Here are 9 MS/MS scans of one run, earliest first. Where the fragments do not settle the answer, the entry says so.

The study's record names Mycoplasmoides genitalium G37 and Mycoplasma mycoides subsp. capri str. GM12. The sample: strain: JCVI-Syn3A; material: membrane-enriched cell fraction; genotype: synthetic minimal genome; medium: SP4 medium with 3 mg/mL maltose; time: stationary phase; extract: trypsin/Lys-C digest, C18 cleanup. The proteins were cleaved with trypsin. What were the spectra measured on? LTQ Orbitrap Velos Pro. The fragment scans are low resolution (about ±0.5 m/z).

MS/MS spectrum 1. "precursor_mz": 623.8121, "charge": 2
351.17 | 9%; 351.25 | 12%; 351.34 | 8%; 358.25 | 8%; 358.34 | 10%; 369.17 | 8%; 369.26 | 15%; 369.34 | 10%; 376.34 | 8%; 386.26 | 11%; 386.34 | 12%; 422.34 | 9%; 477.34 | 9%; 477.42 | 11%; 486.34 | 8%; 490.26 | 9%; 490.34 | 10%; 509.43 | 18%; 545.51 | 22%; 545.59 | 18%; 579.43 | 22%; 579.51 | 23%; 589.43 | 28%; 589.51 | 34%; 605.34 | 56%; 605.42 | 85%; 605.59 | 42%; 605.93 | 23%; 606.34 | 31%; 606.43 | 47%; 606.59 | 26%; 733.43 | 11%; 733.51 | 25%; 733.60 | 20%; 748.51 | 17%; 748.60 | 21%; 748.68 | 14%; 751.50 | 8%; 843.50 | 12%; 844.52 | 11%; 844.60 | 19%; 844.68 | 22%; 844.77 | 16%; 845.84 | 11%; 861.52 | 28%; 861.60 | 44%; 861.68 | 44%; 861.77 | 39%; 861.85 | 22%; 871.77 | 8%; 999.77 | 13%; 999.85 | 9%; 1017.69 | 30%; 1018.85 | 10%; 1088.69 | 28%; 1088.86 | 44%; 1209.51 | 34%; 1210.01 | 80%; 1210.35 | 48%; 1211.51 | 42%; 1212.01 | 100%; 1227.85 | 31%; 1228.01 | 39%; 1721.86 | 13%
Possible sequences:
* SAAGVQYGHQTK (70%)
Ion assignments:
351.17 | 9% = ?; 351.25 | 12% = ?; 351.34 | 8% = ?; 358.25 | 8% = ?; 358.34 | 10% = a5 or y3-18; 369.17 | 8% = ?; 369.26 | 15% = ?; 369.34 | 10% = b5-17; 376.34 | 8% = y3; 386.26 | 11% = ?; 386.34 | 12% = b5; 422.34 | 9% = y7-18(2+); 477.34 | 9% = ?; 477.42 | 11% = ?; 486.34 | 8% = ?; 490.26 | 9% = ?; 490.34 | 10% = ?; 509.43 | 18% = y9(2+); 545.51 | 22% = ?; 545.59 | 18% = ?; 579.43 | 22% = ?; 579.51 | 23% = ?; 589.43 | 28% = ?; 589.51 | 34% = ?; 605.34 | 56% = ?; 605.42 | 85% = ?; 605.59 | 42% = ?; 605.93 | 23% = ?; 606.34 | 31% = ?; 606.43 | 47% = ?; 606.59 | 26% = ?; 733.43 | 11% = ?; 733.51 | 25% = y6; 733.60 | 20% = ?; 748.51 | 17% = ?; 748.60 | 21% = ?; 748.68 | 14% = ?; 751.50 | 8% = ?; 843.50 | 12% = y7-18 or a9; 844.52 | 11% = ?; 844.60 | 19% = y7-17; 844.68 | 22% = ?; 844.77 | 16% = ?; 845.84 | 11% = ?; 861.52 | 28% = ?; 861.60 | 44% = y7; 861.68 | 44% = ?; 861.77 | 39% = ?; 861.85 | 22% = ?; 871.77 | 8% = ?; 999.77 | 13% = ?; 999.85 | 9% = ?; 1017.69 | 30% = y9; 1018.85 | 10% = y9 iso1; 1088.69 | 28% = ?; 1088.86 | 44% = y10; 1209.51 | 34% = ?; 1210.01 | 80% = ?; 1210.35 | 48% = ?; 1211.51 | 42% = ?; 1212.01 | 100% = ?; 1227.85 | 31% = ?; 1228.01 | 39% = ?; 1721.86 | 13% = ?

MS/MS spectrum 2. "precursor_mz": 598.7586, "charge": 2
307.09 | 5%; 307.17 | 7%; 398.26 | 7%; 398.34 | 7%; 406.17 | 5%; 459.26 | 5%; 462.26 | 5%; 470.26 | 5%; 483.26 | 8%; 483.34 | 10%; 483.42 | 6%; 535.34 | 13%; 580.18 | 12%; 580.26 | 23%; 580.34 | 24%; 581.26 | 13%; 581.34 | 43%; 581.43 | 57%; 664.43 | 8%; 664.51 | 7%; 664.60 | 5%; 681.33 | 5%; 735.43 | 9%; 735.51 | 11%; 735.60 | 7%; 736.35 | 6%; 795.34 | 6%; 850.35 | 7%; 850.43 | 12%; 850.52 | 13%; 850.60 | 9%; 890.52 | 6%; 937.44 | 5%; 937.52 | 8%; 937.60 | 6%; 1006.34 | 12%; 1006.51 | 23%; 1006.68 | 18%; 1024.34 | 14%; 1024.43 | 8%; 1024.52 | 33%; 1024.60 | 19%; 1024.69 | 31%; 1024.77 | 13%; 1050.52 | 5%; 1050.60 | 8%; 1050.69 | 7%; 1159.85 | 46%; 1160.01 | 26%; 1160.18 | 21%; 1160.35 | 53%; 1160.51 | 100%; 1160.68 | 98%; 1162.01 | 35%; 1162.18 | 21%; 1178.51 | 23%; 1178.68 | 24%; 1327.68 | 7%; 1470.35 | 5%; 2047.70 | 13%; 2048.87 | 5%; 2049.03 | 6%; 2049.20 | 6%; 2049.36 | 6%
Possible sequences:
* ATSSDAEEVC(+57.02)K (90%)
Chemical formula: C46H77N13O22S
Ion assignments:
307.09 | 5% = ?; 307.17 | 7% = y2; 398.26 | 7% = ?; 398.34 | 7% = ?; 406.17 | 5% = ?; 459.26 | 5% = ?; 462.26 | 5% = b5; 470.26 | 5% = ?; 483.26 | 8% = ?; 483.34 | 10% = ?; 483.42 | 6% = ?; 535.34 | 13% = y4; 580.18 | 12% = ?; 580.26 | 23% = ?; 580.34 | 24% = ?; 581.26 | 13% = ?; 581.34 | 43% = ?; 581.43 | 57% = ?; 664.43 | 8% = y5; 664.51 | 7% = ?; 664.60 | 5% = ?; 681.33 | 5% = ?; 735.43 | 9% = ?; 735.51 | 11% = y6; 735.60 | 7% = ?; 736.35 | 6% = ?; 795.34 | 6% = ?; 850.35 | 7% = ?; 850.43 | 12% = ?; 850.52 | 13% = y7; 850.60 | 9% = ?; 890.52 | 6% = b9; 937.44 | 5% = ?; 937.52 | 8% = y8; 937.60 | 6% = ?; 1006.34 | 12% = ?; 1006.51 | 23% = y9-18; 1006.68 | 18% = ?; 1024.34 | 14% = ?; 1024.43 | 8% = ?; 1024.52 | 33% = y9; 1024.60 | 19% = ?; 1024.69 | 31% = ?; 1024.77 | 13% = ?; 1050.52 | 5% = ?; 1050.60 | 8% = b10; 1050.69 | 7% = ?; 1159.85 | 46% = ?; 1160.01 | 26% = ?; 1160.18 | 21% = ?; 1160.35 | 53% = ?; 1160.51 | 100% = ?; 1160.68 | 98% = ?; 1162.01 | 35% = ?; 1162.18 | 21% = ?; 1178.51 | 23% = ?; 1178.68 | 24% = ?; 1327.68 | 7% = ?; 1470.35 | 5% = ?; 2047.70 | 13% = ?; 2048.87 | 5% = ?; 2049.03 | 6% = ?; 2049.20 | 6% = ?; 2049.36 | 6% = ?

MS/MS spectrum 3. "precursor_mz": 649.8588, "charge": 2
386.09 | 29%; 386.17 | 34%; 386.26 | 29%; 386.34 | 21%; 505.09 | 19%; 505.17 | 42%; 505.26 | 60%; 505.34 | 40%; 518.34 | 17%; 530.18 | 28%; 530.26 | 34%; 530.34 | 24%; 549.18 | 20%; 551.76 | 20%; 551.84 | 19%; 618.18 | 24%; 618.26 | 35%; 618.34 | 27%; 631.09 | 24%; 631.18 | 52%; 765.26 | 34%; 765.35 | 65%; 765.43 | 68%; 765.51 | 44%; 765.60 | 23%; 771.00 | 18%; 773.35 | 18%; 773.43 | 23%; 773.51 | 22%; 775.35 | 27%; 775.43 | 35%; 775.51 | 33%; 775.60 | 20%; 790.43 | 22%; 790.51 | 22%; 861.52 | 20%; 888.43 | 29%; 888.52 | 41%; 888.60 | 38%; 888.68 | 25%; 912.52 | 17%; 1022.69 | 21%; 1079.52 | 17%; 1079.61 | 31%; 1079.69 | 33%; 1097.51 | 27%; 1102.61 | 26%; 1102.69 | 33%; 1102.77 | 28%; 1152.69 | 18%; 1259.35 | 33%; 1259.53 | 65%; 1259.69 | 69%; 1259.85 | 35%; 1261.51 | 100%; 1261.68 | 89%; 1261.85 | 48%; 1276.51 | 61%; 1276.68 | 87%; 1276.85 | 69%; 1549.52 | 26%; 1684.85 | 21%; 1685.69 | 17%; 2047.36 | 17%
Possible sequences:
* PVDVITHVYQK (60%)
Ion assignments:
386.09 | 29% = ?; 386.17 | 34% = ?; 386.26 | 29% = ?; 386.34 | 21% = ?; 505.09 | 19% = ?; 505.17 | 42% = ?; 505.26 | 60% = ?; 505.34 | 40% = ?; 518.34 | 17% = ?; 530.18 | 28% = ?; 530.26 | 34% = ?; 530.34 | 24% = ?; 549.18 | 20% = ?; 551.76 | 20% = y9(2+); 551.84 | 19% = ?; 618.18 | 24% = ?; 618.26 | 35% = ?; 618.34 | 27% = ?; 631.09 | 24% = ?; 631.18 | 52% = ?; 765.26 | 34% = ?; 765.35 | 65% = ?; 765.43 | 68% = ?; 765.51 | 44% = ?; 765.60 | 23% = ?; 771.00 | 18% = ?; 773.35 | 18% = ?; 773.43 | 23% = ?; 773.51 | 22% = ?; 775.35 | 27% = ?; 775.43 | 35% = y6; 775.51 | 33% = ?; 775.60 | 20% = ?; 790.43 | 22% = ?; 790.51 | 22% = ?; 861.52 | 20% = b8; 888.43 | 29% = ?; 888.52 | 41% = y7; 888.60 | 38% = ?; 888.68 | 25% = ?; 912.52 | 17% = ?; 1022.69 | 21% = ?; 1079.52 | 17% = ?; 1079.61 | 31% = ?; 1079.69 | 33% = ?; 1097.51 | 27% = ?; 1102.61 | 26% = ?; 1102.69 | 33% = y9; 1102.77 | 28% = ?; 1152.69 | 18% = b10; 1259.35 | 33% = ?; 1259.53 | 65% = ?; 1259.69 | 69% = ?; 1259.85 | 35% = ?; 1261.51 | 100% = ?; 1261.68 | 89% = ?; 1261.85 | 48% = ?; 1276.51 | 61% = ?; 1276.68 | 87% = ?; 1276.85 | 69% = ?; 1549.52 | 26% = ?; 1684.85 | 21% = ?; 1685.69 | 17% = ?; 2047.36 | 17% = ?

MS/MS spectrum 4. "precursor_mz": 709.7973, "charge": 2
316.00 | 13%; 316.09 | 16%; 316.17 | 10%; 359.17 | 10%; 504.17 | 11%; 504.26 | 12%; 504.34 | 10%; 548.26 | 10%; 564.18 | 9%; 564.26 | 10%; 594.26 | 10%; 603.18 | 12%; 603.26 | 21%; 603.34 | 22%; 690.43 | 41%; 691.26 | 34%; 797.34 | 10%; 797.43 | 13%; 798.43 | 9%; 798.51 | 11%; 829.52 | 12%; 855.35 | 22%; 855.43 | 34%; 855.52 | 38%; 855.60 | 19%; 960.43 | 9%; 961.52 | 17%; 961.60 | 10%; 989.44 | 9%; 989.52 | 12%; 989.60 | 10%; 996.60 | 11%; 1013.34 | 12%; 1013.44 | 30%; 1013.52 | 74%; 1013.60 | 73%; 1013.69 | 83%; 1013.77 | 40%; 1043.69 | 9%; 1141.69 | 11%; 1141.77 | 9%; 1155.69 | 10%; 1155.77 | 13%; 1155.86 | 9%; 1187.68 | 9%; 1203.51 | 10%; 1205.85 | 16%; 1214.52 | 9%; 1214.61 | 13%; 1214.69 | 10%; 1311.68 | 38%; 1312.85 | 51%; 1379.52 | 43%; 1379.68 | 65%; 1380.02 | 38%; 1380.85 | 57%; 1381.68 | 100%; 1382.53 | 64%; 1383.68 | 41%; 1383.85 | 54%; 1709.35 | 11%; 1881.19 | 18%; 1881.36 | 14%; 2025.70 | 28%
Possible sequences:
* GFDDEGSYNWTK (55%)
Ion assignments:
316.00 | 13% = ?; 316.09 | 16% = ?; 316.17 | 10% = ?; 359.17 | 10% = ?; 504.17 | 11% = ?; 504.26 | 12% = ?; 504.34 | 10% = ?; 548.26 | 10% = y4; 564.18 | 9% = ?; 564.26 | 10% = b5; 594.26 | 10% = ?; 603.18 | 12% = ?; 603.26 | 21% = ?; 603.34 | 22% = b6-18; 690.43 | 41% = b7-18; 691.26 | 34% = ?; 797.34 | 10% = ?; 797.43 | 13% = ?; 798.43 | 9% = ?; 798.51 | 11% = ?; 829.52 | 12% = ?; 855.35 | 22% = ?; 855.43 | 34% = ?; 855.52 | 38% = y7; 855.60 | 19% = ?; 960.43 | 9% = ?; 961.52 | 17% = ?; 961.60 | 10% = ?; 989.44 | 9% = ?; 989.52 | 12% = ?; 989.60 | 10% = ?; 996.60 | 11% = ?; 1013.34 | 12% = ?; 1013.44 | 30% = ?; 1013.52 | 74% = ?; 1013.60 | 73% = ?; 1013.69 | 83% = ?; 1013.77 | 40% = ?; 1043.69 | 9% = ?; 1141.69 | 11% = ?; 1141.77 | 9% = ?; 1155.69 | 10% = ?; 1155.77 | 13% = ?; 1155.86 | 9% = ?; 1187.68 | 9% = ?; 1203.51 | 10% = ?; 1205.85 | 16% = ?; 1214.52 | 9% = ?; 1214.61 | 13% = y10; 1214.69 | 10% = ?; 1311.68 | 38% = ?; 1312.85 | 51% = ?; 1379.52 | 43% = ?; 1379.68 | 65% = ?; 1380.02 | 38% = ?; 1380.85 | 57% = ?; 1381.68 | 100% = ?; 1382.53 | 64% = ?; 1383.68 | 41% = ?; 1383.85 | 54% = ?; 1709.35 | 11% = ?; 1881.19 | 18% = ?; 1881.36 | 14% = ?; 2025.70 | 28% = ?

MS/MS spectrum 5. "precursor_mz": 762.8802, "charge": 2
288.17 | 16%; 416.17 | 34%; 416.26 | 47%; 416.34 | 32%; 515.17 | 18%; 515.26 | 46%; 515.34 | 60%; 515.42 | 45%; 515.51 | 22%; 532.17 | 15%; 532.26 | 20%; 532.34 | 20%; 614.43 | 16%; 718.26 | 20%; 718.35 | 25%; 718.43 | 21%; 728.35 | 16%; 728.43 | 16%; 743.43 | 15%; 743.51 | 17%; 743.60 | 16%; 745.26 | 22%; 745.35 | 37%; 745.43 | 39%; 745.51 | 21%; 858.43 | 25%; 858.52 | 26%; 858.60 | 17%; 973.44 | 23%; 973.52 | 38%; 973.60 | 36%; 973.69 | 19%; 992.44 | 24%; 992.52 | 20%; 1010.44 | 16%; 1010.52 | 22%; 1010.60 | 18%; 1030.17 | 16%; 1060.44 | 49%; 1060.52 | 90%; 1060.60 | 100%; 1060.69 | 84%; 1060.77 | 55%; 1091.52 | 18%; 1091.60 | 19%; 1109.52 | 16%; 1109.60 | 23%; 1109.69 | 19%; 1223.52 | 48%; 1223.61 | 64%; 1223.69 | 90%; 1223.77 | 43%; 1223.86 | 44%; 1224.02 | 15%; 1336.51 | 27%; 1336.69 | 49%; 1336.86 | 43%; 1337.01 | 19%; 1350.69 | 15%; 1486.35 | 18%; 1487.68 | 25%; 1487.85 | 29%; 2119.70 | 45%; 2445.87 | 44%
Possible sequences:
* TSIYSDDEVVQLR (99%)
Chemical formula: C65H105N17O25
Ion assignments:
288.17 | 16% = y2; 416.17 | 34% = ?; 416.26 | 47% = y3; 416.34 | 32% = ?; 515.17 | 18% = ?; 515.26 | 46% = ?; 515.34 | 60% = y4; 515.42 | 45% = ?; 515.51 | 22% = ?; 532.17 | 15% = ?; 532.26 | 20% = ?; 532.34 | 20% = ?; 614.43 | 16% = y5; 718.26 | 20% = ?; 718.35 | 25% = ?; 718.43 | 21% = ?; 728.35 | 16% = ?; 728.43 | 16% = ?; 743.43 | 15% = ?; 743.51 | 17% = y6; 743.60 | 16% = ?; 745.26 | 22% = ?; 745.35 | 37% = ?; 745.43 | 39% = ?; 745.51 | 21% = ?; 858.43 | 25% = ?; 858.52 | 26% = y7; 858.60 | 17% = ?; 973.44 | 23% = ?; 973.52 | 38% = y8; 973.60 | 36% = ?; 973.69 | 19% = ?; 992.44 | 24% = b9-18; 992.52 | 20% = ?; 1010.44 | 16% = ?; 1010.52 | 22% = b9; 1010.60 | 18% = ?; 1030.17 | 16% = ?; 1060.44 | 49% = ?; 1060.52 | 90% = ?; 1060.60 | 100% = y9; 1060.69 | 84% = ?; 1060.77 | 55% = ?; 1091.52 | 18% = ?; 1091.60 | 19% = b10-18; 1109.52 | 16% = ?; 1109.60 | 23% = b10; 1109.69 | 19% = ?; 1223.52 | 48% = ?; 1223.61 | 64% = ?; 1223.69 | 90% = y10; 1223.77 | 43% = ?; 1223.86 | 44% = ?; 1224.02 | 15% = ?; 1336.51 | 27% = ?; 1336.69 | 49% = y11; 1336.86 | 43% = ?; 1337.01 | 19% = ?; 1350.69 | 15% = b12; 1486.35 | 18% = ?; 1487.68 | 25% = ?; 1487.85 | 29% = ?; 2119.70 | 45% = ?; 2445.87 | 44% = ?

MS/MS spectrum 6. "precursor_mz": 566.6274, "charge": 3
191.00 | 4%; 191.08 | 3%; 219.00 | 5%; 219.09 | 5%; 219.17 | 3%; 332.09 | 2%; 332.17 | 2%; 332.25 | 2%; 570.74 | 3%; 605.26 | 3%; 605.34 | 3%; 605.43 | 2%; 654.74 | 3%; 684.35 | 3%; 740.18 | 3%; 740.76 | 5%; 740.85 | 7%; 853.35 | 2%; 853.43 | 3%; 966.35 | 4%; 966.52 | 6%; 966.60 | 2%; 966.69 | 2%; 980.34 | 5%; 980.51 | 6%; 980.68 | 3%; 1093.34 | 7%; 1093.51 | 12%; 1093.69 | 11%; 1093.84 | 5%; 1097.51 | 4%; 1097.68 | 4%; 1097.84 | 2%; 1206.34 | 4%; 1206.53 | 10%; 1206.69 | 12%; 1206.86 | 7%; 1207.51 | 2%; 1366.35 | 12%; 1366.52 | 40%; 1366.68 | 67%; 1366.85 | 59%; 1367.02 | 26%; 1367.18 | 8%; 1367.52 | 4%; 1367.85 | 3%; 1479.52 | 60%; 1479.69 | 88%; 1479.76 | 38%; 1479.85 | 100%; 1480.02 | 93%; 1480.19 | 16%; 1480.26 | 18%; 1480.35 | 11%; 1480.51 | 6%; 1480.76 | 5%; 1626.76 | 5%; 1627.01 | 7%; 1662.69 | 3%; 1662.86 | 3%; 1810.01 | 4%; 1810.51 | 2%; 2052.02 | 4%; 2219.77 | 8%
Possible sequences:
* AFIC(+57.02)LINYVDGEKR (45%)
Ion assignments:
191.00 | 4% = ?; 191.08 | 3% = a2; 219.00 | 5% = ?; 219.09 | 5% = b2; 219.17 | 3% = ?; 332.09 | 2% = ?; 332.17 | 2% = b3; 332.25 | 2% = ?; 570.74 | 3% = ?; 605.26 | 3% = ?; 605.34 | 3% = ?; 605.43 | 2% = b5; 654.74 | 3% = ?; 684.35 | 3% = ?; 740.18 | 3% = ?; 740.76 | 5% = y12(2+); 740.85 | 7% = ?; 853.35 | 2% = ?; 853.43 | 3% = ?; 966.35 | 4% = ?; 966.52 | 6% = ?; 966.60 | 2% = ?; 966.69 | 2% = ?; 980.34 | 5% = ?; 980.51 | 6% = y8; 980.68 | 3% = ?; 1093.34 | 7% = ?; 1093.51 | 12% = y9; 1093.69 | 11% = ?; 1093.84 | 5% = ?; 1097.51 | 4% = ?; 1097.68 | 4% = ?; 1097.84 | 2% = ?; 1206.34 | 4% = ?; 1206.53 | 10% = ?; 1206.69 | 12% = y10; 1206.86 | 7% = ?; 1207.51 | 2% = ?; 1366.35 | 12% = ?; 1366.52 | 40% = ?; 1366.68 | 67% = y11; 1366.85 | 59% = ?; 1367.02 | 26% = ?; 1367.18 | 8% = ?; 1367.52 | 4% = ?; 1367.85 | 3% = ?; 1479.52 | 60% = ?; 1479.69 | 88% = ?; 1479.76 | 38% = ?; 1479.85 | 100% = y12; 1480.02 | 93% = ?; 1480.19 | 16% = ?; 1480.26 | 18% = ?; 1480.35 | 11% = ?; 1480.51 | 6% = ?; 1480.76 | 5% = ?; 1626.76 | 5% = ?; 1627.01 | 7% = y13; 1662.69 | 3% = ?; 1662.86 | 3% = ?; 1810.01 | 4% = ?; 1810.51 | 2% = ?; 2052.02 | 4% = ?; 2219.77 | 8% = ?

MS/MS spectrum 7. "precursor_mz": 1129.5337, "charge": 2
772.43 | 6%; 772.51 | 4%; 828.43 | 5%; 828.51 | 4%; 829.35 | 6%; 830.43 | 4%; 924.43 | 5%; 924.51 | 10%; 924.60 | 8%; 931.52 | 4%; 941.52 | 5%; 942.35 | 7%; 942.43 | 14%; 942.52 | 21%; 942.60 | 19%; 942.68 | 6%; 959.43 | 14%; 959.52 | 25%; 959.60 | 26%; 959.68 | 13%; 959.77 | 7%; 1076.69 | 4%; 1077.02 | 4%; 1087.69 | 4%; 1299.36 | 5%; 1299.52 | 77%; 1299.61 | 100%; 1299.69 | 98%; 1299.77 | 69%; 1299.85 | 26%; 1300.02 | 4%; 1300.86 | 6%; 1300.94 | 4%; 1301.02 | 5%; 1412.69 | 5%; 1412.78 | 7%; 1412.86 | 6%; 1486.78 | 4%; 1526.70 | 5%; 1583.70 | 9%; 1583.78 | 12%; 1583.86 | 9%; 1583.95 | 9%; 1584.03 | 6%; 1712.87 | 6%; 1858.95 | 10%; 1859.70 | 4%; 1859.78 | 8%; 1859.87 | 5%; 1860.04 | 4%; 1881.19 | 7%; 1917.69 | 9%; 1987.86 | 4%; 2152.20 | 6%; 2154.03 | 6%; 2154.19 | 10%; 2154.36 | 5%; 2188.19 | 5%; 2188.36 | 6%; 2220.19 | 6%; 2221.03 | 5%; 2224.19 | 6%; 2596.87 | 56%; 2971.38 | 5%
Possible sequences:
* SPTIFEGNIPDEWDGLDAGPK (90%)
Chemical formula: C101H148N24O35
Ion assignments:
772.43 | 6% = y8; 772.51 | 4% = ?; 828.43 | 5% = b8-18; 828.51 | 4% = ?; 829.35 | 6% = b8-17; 830.43 | 4% = b8-17 iso1; 924.43 | 5% = ?; 924.51 | 10% = ?; 924.60 | 8% = ?; 931.52 | 4% = a9; 941.52 | 5% = ?; 942.35 | 7% = ?; 942.43 | 14% = ?; 942.52 | 21% = b9-17; 942.60 | 19% = ?; 942.68 | 6% = ?; 959.43 | 14% = ?; 959.52 | 25% = ?; 959.60 | 26% = b9; 959.68 | 13% = ?; 959.77 | 7% = ?; 1076.69 | 4% = ?; 1077.02 | 4% = ?; 1087.69 | 4% = y10; 1299.36 | 5% = ?; 1299.52 | 77% = ?; 1299.61 | 100% = y12; 1299.69 | 98% = ?; 1299.77 | 69% = ?; 1299.85 | 26% = ?; 1300.02 | 4% = ?; 1300.86 | 6% = ?; 1300.94 | 4% = ?; 1301.02 | 5% = ?; 1412.69 | 5% = ?; 1412.78 | 7% = y13; 1412.86 | 6% = ?; 1486.78 | 4% = b13; 1526.70 | 5% = y14; 1583.70 | 9% = ?; 1583.78 | 12% = y15; 1583.86 | 9% = ?; 1583.95 | 9% = ?; 1584.03 | 6% = ?; 1712.87 | 6% = y16; 1858.95 | 10% = a17; 1859.70 | 4% = ?; 1859.78 | 8% = ?; 1859.87 | 5% = ?; 1860.04 | 4% = ?; 1881.19 | 7% = ?; 1917.69 | 9% = ?; 1987.86 | 4% = ?; 2152.20 | 6% = ?; 2154.03 | 6% = ?; 2154.19 | 10% = y20-17; 2154.36 | 5% = ?; 2188.19 | 5% = ?; 2188.36 | 6% = ?; 2220.19 | 6% = ?; 2221.03 | 5% = ?; 2224.19 | 6% = ?; 2596.87 | 56% = ?; 2971.38 | 5% = ?

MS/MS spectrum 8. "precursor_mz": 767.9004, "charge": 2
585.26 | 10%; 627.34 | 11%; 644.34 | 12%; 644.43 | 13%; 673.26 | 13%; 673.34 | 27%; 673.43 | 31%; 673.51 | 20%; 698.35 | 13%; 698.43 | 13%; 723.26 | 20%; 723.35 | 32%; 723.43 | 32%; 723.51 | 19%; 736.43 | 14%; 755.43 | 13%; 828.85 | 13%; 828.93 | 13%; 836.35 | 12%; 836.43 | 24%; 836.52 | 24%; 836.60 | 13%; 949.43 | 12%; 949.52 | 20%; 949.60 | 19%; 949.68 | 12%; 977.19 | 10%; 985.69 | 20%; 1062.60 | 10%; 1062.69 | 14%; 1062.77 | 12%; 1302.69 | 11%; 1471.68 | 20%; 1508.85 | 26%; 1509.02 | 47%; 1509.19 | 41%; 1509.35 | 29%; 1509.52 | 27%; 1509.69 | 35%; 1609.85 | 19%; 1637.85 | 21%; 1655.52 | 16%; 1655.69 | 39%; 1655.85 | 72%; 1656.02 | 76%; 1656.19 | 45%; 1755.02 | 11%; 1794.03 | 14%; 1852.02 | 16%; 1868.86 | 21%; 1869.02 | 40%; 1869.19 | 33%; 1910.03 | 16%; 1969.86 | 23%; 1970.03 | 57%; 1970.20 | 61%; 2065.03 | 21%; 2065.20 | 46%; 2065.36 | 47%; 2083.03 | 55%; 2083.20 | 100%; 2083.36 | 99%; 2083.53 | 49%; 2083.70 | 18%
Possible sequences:
* DNEILLIDQFTGR picked at isotope +1 (60%)
Ion assignments:
585.26 | 10% = b5; 627.34 | 11% = ?; 644.34 | 12% = ?; 644.43 | 13% = ?; 673.26 | 13% = ?; 673.34 | 27% = ?; 673.43 | 31% = ?; 673.51 | 20% = ?; 698.35 | 13% = b6; 698.43 | 13% = ?; 723.26 | 20% = ?; 723.35 | 32% = ?; 723.43 | 32% = y6; 723.51 | 19% = ?; 736.43 | 14% = ?; 755.43 | 13% = ?; 828.85 | 13% = ?; 828.93 | 13% = ?; 836.35 | 12% = ?; 836.43 | 24% = y7; 836.52 | 24% = ?; 836.60 | 13% = ?; 949.43 | 12% = ?; 949.52 | 20% = y8; 949.60 | 19% = ?; 949.68 | 12% = ?; 977.19 | 10% = ?; 985.69 | 20% = ?; 1062.60 | 10% = ?; 1062.69 | 14% = y9; 1062.77 | 12% = ?; 1302.69 | 11% = b11; 1471.68 | 20% = ?; 1508.85 | 26% = ?; 1509.02 | 47% = ?; 1509.19 | 41% = ?; 1509.35 | 29% = ?; 1509.52 | 27% = ?; 1509.69 | 35% = ?; 1609.85 | 19% = ?; 1637.85 | 21% = ?; 1655.52 | 16% = ?; 1655.69 | 39% = ?; 1655.85 | 72% = ?; 1656.02 | 76% = ?; 1656.19 | 45% = ?; 1755.02 | 11% = ?; 1794.03 | 14% = ?; 1852.02 | 16% = ?; 1868.86 | 21% = ?; 1869.02 | 40% = ?; 1869.19 | 33% = ?; 1910.03 | 16% = ?; 1969.86 | 23% = ?; 1970.03 | 57% = ?; 1970.20 | 61% = ?; 2065.03 | 21% = ?; 2065.20 | 46% = ?; 2065.36 | 47% = ?; 2083.03 | 55% = ?; 2083.20 | 100% = ?; 2083.36 | 99% = ?; 2083.53 | 49% = ?; 2083.70 | 18% = ?

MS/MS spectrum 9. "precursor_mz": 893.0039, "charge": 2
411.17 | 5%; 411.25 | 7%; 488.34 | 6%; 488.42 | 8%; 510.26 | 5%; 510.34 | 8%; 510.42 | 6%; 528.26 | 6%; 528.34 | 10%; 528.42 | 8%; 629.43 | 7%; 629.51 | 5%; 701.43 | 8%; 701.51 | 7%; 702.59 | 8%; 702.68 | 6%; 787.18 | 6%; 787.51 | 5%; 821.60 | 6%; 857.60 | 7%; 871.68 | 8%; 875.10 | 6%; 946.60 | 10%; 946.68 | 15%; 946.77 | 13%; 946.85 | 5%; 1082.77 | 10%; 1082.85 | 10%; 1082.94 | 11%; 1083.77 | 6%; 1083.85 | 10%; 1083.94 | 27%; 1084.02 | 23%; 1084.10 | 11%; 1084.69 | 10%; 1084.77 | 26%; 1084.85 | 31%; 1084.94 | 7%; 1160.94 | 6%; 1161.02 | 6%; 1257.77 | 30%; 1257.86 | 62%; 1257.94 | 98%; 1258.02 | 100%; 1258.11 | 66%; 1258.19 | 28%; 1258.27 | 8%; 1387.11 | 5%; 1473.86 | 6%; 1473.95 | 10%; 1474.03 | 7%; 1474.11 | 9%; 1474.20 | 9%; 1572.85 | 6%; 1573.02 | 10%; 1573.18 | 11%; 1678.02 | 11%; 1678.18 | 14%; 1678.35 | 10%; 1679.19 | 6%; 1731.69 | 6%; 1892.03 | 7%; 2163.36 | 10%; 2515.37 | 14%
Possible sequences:
* VLVSEPTIDQ(+0.98)TISILR (90%)
Chemical formula: C79H137N19O27
Ion assignments:
411.17 | 5% = ?; 411.25 | 7% = ?; 488.34 | 6% = ?; 488.42 | 8% = y4; 510.26 | 5% = ?; 510.34 | 8% = b5-18; 510.42 | 6% = ?; 528.26 | 6% = ?; 528.34 | 10% = b5; 528.42 | 8% = ?; 629.43 | 7% = ?; 629.51 | 5% = y11(2+); 701.43 | 8% = ?; 701.51 | 7% = ?; 702.59 | 8% = y6; 702.68 | 6% = ?; 787.18 | 6% = y14(2+); 787.51 | 5% = ?; 821.60 | 6% = b8-18; 857.60 | 7% = ?; 871.68 | 8% = ?; 875.10 | 6% = ?; 946.60 | 10% = ?; 946.68 | 15% = y8; 946.77 | 13% = ?; 946.85 | 5% = ?; 1082.77 | 10% = ?; 1082.85 | 10% = ?; 1082.94 | 11% = ?; 1083.77 | 6% = ?; 1083.85 | 10% = ?; 1083.94 | 27% = b10; 1084.02 | 23% = ?; 1084.10 | 11% = ?; 1084.69 | 10% = ?; 1084.77 | 26% = ?; 1084.85 | 31% = ?; 1084.94 | 7% = ?; 1160.94 | 6% = y10; 1161.02 | 6% = ?; 1257.77 | 30% = ?; 1257.86 | 62% = ?; 1257.94 | 98% = ?; 1258.02 | 100% = y11; 1258.11 | 66% = ?; 1258.19 | 28% = ?; 1258.27 | 8% = ?; 1387.11 | 5% = y12; 1473.86 | 6% = ?; 1473.95 | 10% = y13; 1474.03 | 7% = ?; 1474.11 | 9% = ?; 1474.20 | 9% = ?; 1572.85 | 6% = ?; 1573.02 | 10% = ?; 1573.18 | 11% = y14; 1678.02 | 11% = ?; 1678.18 | 14% = ?; 1678.35 | 10% = ?; 1679.19 | 6% = ?; 1731.69 | 6% = ?; 1892.03 | 7% = ?; 2163.36 | 10% = ?; 2515.37 | 14% = ?